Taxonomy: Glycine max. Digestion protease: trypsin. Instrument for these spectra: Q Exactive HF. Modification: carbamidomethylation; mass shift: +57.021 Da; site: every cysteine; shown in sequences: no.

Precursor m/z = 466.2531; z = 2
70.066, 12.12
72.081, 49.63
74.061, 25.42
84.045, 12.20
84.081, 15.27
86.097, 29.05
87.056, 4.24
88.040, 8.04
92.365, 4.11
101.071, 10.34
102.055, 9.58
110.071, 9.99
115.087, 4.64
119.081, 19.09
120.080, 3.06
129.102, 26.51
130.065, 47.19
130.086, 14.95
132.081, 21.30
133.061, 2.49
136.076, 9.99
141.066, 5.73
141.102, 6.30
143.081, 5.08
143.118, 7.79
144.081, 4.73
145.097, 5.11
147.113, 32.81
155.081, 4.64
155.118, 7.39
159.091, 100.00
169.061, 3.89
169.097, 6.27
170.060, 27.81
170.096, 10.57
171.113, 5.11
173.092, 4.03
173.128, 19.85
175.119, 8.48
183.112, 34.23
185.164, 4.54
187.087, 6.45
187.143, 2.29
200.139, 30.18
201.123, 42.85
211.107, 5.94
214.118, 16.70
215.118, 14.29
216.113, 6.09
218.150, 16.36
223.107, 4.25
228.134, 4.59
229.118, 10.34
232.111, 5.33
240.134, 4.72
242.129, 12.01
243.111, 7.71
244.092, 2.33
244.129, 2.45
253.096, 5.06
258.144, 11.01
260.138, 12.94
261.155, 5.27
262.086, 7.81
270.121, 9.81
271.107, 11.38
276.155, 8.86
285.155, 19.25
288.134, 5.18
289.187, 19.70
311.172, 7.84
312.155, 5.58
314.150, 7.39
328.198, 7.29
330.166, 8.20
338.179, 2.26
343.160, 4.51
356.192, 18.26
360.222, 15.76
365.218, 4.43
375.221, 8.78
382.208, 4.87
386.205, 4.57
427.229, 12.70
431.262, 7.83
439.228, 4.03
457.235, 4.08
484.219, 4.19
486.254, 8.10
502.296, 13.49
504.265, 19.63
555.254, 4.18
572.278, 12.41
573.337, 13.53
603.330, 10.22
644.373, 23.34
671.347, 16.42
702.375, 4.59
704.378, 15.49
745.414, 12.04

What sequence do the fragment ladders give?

The uncharged mass of the precursor at m/z 466.2531 (2+) is 930.492 Da.

From a start of water plus a proton (19.018), the y ions read from the C-terminal end:
y1 147.113: +128.095 = K
y2 218.150: +71.037 = A
y3 289.187: +71.037 = A
y4 360.222: +71.035 = A
y5 431.262: +71.040 = A
y6 502.296: +71.034 = A
y7 573.337: +71.041 = A
y8 644.373: +71.036 = A
y9 745.414: +101.041 = T
From the last y ion up to MH+: 186.08 = W

Starting from a proton (1.007), the b series reads from the N-terminus:
b2 288.134: +287.127 = possibly M + R, or T + W (order not shown)
b? 572.278: +284.144 = possibly F + H, or Q + R (order not shown)

The peptide comes out as WTAAAAAAAK, calculated mass 930.492 Da.

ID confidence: 0.99
Fragment ions: 159.091 -> Imm-W; 201.123 -> y2-NH3+; 147.113 -> y1+; 200.139 -> y2-H2O+; 129.102 -> y1-H2O+; 74.061 -> Imm-T; 644.373 -> y8+; 289.187 -> y3+; 285.155 -> int AAAA; 214.118 -> int AAA; 218.150 -> y2+; 360.222 -> y4+; 84.081 -> Imm-K-NH3; 130.086 -> y1-NH3+; 573.337 -> y7+; 502.296 -> y6+; 260.138 -> a2+; 572.278 -> b6+; 745.414 -> y9+; 270.121 -> b2-H2O+; 431.262 -> y5+; 288.134 -> b2+; 244.129 -> int TAA
Likely interfering peptide: EVTVEVEK, charge 2, m/z 466.75; its peaks: 229.118 -> b2+; 276.155 -> y2+; 330.166 -> b3+; 375.221 -> y3+; 504.265 -> y4+; 603.330 -> y5+; 704.378 -> y6+